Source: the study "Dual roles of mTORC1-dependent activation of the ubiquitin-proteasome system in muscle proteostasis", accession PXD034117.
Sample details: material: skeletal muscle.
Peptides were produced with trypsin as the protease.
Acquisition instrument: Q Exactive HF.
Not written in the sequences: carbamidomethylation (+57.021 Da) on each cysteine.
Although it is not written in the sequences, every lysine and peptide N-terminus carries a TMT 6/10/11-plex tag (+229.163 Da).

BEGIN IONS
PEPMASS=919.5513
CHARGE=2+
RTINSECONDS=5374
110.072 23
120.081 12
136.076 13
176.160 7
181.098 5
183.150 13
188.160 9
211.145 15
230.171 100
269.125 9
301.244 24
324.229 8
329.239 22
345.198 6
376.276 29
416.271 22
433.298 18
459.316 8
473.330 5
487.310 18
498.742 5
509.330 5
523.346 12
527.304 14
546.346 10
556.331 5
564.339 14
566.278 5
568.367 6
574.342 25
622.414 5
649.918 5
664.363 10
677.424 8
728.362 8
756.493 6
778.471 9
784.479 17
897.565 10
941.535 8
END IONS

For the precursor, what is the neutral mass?
The neutral mass is 1837.088 Da, from (m/z − 1.00728) × 2.

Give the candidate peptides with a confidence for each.
VSASPLLYTLMGK
Confidence: 99%
Alternatives: n/a

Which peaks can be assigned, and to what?
136.076 [imm(Y)] | 183.150 [int(PL-CO)] | 211.145 [int(PL)] | 230.171 [tag ion] | 301.244 [a1] | 324.229 [int(PLL)] | 329.239 [b1] | 376.276 [y1] | 416.271 [b2] | 433.298 [y2] | 459.316 [a3] | 487.310 [b3] | 546.346 [a4] | 556.331 [b4-H2O] | 564.339 [y3] | 574.342 [b4] | 677.424 [y4] | 778.471 [y5] | 784.479 [b6] | 897.565 [b7] | 941.535 [y6]

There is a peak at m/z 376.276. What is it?
The ion at m/z 376.276 is y1, corresponding to the last residue (K), charge 1+.

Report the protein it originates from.
Transferrin receptor protein 1 (Tfrc, Q62351), residues 499 to 511.

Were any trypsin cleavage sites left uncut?
None.